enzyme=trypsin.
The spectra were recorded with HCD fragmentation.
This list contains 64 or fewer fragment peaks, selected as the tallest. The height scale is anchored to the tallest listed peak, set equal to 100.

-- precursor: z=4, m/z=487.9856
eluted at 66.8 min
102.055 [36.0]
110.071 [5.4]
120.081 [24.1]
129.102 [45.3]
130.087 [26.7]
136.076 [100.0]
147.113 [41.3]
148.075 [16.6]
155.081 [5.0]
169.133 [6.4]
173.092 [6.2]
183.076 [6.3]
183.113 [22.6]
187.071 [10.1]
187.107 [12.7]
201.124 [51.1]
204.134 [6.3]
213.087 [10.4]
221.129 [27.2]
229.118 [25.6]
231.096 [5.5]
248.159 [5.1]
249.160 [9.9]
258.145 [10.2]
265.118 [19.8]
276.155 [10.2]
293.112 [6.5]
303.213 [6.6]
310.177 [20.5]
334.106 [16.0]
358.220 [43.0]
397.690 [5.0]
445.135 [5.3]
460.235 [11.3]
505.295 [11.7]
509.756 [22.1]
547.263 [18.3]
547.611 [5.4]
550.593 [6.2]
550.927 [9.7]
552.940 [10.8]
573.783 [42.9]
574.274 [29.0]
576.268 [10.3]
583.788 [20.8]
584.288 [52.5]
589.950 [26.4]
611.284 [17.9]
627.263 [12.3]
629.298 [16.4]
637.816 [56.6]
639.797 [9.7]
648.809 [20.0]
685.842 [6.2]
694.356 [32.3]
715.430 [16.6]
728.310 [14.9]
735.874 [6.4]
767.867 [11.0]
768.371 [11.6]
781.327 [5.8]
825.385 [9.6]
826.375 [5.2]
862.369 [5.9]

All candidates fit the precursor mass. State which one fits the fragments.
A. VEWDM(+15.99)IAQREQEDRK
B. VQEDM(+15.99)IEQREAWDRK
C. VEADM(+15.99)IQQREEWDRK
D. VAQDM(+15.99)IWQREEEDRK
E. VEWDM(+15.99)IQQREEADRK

C (VEADM(+15.99)IQQREEWDRK).

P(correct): 0.99
Annotated peaks: 102.055: imm. E; 129.102: y1-H2O; 130.087: y1-NH3; 147.113: y1; 201.124: a2; 229.118: b2; 303.213: y2; 334.106: int ADM(+15.99); 509.756: y7^2+; 550.593: y12^3+; 550.927: y12^3+ isotope; 573.783: y8^2+; 574.274: y13^3+; 629.298: y9-NH3^2+; 637.816: y9^2+; 685.842: y10-NH3^2+; 694.356: y10^2+; 735.874: y11-CH4SO^2+; 767.867: y11^2+; 768.371: y11^2+ isotope; 825.385: y12^2+